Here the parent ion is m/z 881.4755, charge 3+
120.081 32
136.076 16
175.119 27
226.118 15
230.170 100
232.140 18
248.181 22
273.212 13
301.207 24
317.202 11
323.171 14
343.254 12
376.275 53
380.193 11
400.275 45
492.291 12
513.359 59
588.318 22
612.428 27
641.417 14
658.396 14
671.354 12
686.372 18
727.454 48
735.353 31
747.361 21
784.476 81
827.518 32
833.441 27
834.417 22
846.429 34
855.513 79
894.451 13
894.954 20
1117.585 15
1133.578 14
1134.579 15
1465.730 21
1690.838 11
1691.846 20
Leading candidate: (+229.16)-AVLVDGAPPQGGSFGNIFGHFLGR (99%)
Modified residues: a TMT 6/10/11-plex tag on the N-terminus
Molecular formula: C119[13C]4H185N32[15N]O32
Monoisotopic mass: 2641.3968 Da
Explained intensity: 72%
Measured neutral mass: 2641.405 Da
Order taken from the database: P9-Q10, G11-F14, G15-I17, G19-H20, F21-L22
Peak identities: [(230.17, "intact tag"), (784.48, "b(6)"), (855.51, "b(7)"), (513.36, "b(3)"), (727.45, "b(5)"), (400.28, "b(2)"), (120.08, "Imm-F"), (827.52, "a(7)"), (175.12, "y(1)"), (612.43, "b(4)"), (833.44, "y(7)"), (301.21, "b(1)"), (1465.73, "y(14)"), (1691.85, "y(16) 13C"), (894.95, "y(17)++ 13C"), (686.37, "y(6)"), (232.14, "y(2)"), (1117.59, "y(10)"), (226.12, "internal PQ"), (323.17, "internal PPQ"), (894.45, "y(17)++"), (273.21, "a(1)"), (492.29, "y(4)"), (1690.84, "y(16)"), (380.19, "internal PPQG")]

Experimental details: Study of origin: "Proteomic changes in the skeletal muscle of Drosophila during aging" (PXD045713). Sample species: Drosophila melanogaster. Experimental condition: run type: fraction series; strain: w1118; material: thorax (skeletal muscle), male; mixed conditions: age 1 week and 8 weeks; fraction: 13. Protease for the digest: trypsin. Run on Orbitrap Fusion, fragmented with HCD.